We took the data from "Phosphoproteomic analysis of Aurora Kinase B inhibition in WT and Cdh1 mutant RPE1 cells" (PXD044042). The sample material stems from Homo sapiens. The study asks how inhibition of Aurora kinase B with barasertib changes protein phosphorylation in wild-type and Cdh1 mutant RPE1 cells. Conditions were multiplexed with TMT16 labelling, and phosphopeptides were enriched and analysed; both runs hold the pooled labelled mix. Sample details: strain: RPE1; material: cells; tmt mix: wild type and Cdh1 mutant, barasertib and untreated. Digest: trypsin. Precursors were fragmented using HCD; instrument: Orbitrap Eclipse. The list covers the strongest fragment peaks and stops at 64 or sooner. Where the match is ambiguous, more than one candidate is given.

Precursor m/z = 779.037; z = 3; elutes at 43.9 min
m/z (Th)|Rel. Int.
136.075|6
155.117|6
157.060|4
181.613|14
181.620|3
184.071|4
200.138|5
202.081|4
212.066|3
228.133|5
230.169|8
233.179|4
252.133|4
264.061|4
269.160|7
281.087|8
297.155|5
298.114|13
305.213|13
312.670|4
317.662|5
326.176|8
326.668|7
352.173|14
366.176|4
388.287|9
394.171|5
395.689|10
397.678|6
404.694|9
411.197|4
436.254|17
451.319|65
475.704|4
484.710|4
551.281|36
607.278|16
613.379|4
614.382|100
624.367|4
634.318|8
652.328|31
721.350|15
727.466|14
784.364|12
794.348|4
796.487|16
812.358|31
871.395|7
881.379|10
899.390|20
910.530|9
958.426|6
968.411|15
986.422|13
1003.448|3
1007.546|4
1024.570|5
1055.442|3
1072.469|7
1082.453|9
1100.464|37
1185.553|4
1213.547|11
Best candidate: (tmtpro)-MDTC(cam)SSNLNNS(ph)IYK(tmtpro) (99%)
Mods: a TMTpro tag on the N-terminus, carbamidomethylation on C4, phosphorylation on S11 and a TMTpro tag on K14
Calculated mass: 2334.0882 Da
Intensity explained: 71%
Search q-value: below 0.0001
Source protein: Proteinase-activated receptor 1 (F2R, P25116)
Protein positions: 408-421
Organism: Homo sapiens
Neutral mass: 2334.089 Da
Residues the ladder does not order: N9-S11
Peak labels:
y1+ 451.319
y2+ 614.382
y3+ 727.466
b1+ 436.254
b2+ 551.281
b3+ 652.328
b4+ 812.358
b5+ 899.390
b6+ 986.422
b7+ 1100.464
b8+ 1213.547
y4-H3PO4+ 796.487
y5-H3PO4+ 910.530
y6-H3PO4+ 1024.570
b3-H2O+ 634.318
b4-H2O+ 794.348
b5-H2O+ 881.379
b6-H2O+ 968.411
b7-H2O+ 1082.453
a4+ 784.364
a5+ 871.395
a6+ 958.426
a7+ 1072.469
a8+ 1185.553
int SN-H2O 184.071
int NL-CO 200.138
int SN 202.081
int NL 228.133
int S(ph)I 281.087
immonium Y 136.075
cleaved tag 305.213